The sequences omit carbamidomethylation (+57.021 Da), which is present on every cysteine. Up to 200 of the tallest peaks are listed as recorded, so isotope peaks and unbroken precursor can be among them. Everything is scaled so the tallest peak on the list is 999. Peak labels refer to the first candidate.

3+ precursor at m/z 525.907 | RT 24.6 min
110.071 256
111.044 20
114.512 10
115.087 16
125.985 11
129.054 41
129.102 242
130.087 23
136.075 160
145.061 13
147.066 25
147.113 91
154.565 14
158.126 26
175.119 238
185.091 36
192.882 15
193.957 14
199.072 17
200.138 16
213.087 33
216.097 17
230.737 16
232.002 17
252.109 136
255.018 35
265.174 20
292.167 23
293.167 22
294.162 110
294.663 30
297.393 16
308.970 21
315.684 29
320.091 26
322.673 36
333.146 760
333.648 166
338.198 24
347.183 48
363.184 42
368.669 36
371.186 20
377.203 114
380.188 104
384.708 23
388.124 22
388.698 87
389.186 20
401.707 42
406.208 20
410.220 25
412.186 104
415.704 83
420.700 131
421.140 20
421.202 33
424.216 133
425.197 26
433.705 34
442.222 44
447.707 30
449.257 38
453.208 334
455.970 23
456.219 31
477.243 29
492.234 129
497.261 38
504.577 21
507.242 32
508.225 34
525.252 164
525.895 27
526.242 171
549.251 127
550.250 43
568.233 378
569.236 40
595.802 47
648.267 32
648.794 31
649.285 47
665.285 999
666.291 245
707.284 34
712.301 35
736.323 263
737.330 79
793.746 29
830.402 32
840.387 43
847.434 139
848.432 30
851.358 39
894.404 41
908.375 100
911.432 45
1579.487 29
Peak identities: 175.119 [y1]; 453.208 [y3]; 568.233 [y4]; 665.285 [y5]; 333.146 [y5++]; 736.323 [y6]; 368.669 [y6++]; 851.358 [y7]; 908.375 [y8]; 129.102 [b2++]; 363.184 [b6++]; 840.387 [b7]; 420.700 [b7++]; 911.432 [b8]; 456.219 [b8++]; 648.267 [y5-NH3]; 412.186 [b7-NH3++]; 847.434 [b8-CH4SO]; 894.404 [b8-NH3]; 447.707 [b8-NH3++]; 504.577 [precursor-CH4SO+++]; 185.091 [internal-PD-CO]; 213.087 [internal-PD]; 292.167 [internal-KY]; 320.091 [internal-M[+15.9949]GD]; 421.140 [internal-TM[+15.9949]GD]; 136.075 [imm Y]; 333.648 [y5++ M+1]; 421.202 [b7++ M+1]; 569.236 [y4 M+1]; 666.291 [y5 M+1]; 737.330 [y6 M+1]; 848.432 [b8-CH4SO M+1]
Rank 1: KKYTM[+15.9949]GDAPDYDR
Assignment confidence: 99%
PTMs: oxidation on M5
Formula: C67H102N18O24S
Order taken from the database: Y3-M5, Y11-D12

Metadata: The sample material stems from Homo sapiens. Fragmentation mode: HCD.